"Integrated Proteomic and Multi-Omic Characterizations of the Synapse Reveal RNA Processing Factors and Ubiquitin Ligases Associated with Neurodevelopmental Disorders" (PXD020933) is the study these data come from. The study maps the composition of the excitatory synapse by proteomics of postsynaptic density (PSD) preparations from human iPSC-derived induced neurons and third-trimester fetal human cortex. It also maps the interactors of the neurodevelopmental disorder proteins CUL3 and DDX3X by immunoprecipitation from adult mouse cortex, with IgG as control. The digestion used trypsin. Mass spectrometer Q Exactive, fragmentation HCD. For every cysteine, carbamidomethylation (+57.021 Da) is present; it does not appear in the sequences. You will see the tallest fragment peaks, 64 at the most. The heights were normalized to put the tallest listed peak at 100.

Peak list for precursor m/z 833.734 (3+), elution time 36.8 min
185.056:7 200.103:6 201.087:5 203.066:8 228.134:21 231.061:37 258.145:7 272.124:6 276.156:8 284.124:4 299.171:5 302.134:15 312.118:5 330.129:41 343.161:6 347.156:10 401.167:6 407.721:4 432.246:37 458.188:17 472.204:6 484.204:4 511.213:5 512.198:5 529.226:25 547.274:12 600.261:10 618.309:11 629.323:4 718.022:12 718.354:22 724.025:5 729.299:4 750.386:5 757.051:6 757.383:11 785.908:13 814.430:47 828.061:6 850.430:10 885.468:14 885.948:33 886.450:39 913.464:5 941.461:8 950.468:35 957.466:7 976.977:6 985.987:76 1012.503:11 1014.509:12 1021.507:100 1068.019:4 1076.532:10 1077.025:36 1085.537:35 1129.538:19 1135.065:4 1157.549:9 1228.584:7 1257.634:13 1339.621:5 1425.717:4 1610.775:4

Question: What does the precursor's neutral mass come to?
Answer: 2498.180 Da. Working: subtract the proton mass 1.00728 from the m/z, then multiply by 3.

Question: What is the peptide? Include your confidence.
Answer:
  DDVQAAEAEANKKDEAPVADGVEK	99%

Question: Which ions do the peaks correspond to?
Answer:
ion	m/z
internal-QA	200.103
internal-AE	201.087
a2	203.066
internal-VQ	228.134
b2	231.061
y2-H2O	258.145
internal-AAE	272.124
y2	276.156
internal-VQA	299.171
a3	302.134
b3-H2O	312.118
b3	330.129
internal-DVQ	343.161
internal-AEAE	401.167
y8++	407.721
y4	432.246
b4	458.188
b5-H2O	511.213
b5-NH3	512.198
b5	529.226
y5	547.274
b6	600.261
y6	618.309
y12++	629.323
y21+++	724.025
b7	729.299
y14++	750.386
y22+++	757.051
y22+++ 13C	757.383
y15++	785.908
y8	814.430
p-NH3+++	828.061
y16++	850.430
y9	885.468
y17++	885.948
y17++ 13C	886.450
y18++	950.468
y19++	985.987
y20-H2O++	1012.503
y10	1014.509
y20++	1021.507
y21-H2O++	1076.532
y21-NH3++	1077.025
y21++	1085.537
y11	1129.538
y22++	1135.065
y12	1257.634